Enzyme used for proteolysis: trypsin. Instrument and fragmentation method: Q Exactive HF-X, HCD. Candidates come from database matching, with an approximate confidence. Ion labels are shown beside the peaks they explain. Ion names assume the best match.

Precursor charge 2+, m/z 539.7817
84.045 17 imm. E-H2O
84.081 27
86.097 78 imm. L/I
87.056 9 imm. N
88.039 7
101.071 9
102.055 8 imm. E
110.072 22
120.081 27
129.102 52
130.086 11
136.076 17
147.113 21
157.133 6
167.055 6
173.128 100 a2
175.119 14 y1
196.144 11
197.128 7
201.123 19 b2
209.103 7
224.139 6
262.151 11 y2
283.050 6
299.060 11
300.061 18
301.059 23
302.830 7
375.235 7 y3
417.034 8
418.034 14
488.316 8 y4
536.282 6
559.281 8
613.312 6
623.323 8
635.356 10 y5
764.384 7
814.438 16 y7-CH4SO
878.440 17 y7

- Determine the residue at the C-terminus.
  Arginine, R.

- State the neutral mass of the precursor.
  Taking the proton mass 1.00728 off the m/z and then multiplying by 2 gives 1077.549 Da.

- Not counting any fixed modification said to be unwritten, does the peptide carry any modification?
  Yes, oxidation on M5.

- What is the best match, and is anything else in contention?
  SINEM(ox)LLSR (99%)